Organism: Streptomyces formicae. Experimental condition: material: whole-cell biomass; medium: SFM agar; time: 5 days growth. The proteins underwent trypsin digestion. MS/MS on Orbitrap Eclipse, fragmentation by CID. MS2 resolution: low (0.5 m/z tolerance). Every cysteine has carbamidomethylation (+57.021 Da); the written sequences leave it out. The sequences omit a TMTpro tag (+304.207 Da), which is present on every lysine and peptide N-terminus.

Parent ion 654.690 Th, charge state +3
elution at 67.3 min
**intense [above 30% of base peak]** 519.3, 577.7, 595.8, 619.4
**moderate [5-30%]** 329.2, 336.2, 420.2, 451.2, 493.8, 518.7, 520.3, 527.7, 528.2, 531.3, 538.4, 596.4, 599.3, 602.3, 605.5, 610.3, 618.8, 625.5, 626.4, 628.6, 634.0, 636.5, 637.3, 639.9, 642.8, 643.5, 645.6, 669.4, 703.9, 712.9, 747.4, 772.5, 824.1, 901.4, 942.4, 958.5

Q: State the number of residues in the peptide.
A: It contains 12 residues.

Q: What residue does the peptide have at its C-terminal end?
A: K, lysine.

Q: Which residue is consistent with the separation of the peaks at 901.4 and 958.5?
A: The gap equals 57.1 and corresponds to glycine (G), which has a residue mass of 57.0.

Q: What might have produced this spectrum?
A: SQHLSFGEFSSK (confidence 99%)

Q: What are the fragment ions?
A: 538.4 y2 | 625.5 y3 | 772.5 y4 | 901.4 y5 | 958.5 y6 | 329.2 b3(2+) | 531.3 b7(2+) | 595.8 b8(2+) | 669.4 b9(2+) | 493.8 b6-H2O(2+) | 703.9 b10-H2O(2+) | 747.4 b11-H2O(2+) | 451.2 y1 or y5(2+) | 712.9 b10(2+) or y10-H2O(2+) | 626.4 y3 13C

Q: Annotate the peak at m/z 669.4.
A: m/z 669.4 corresponds to b9(2+), i.e. the first 9 residues (SQHLSFGEF), charge 2+.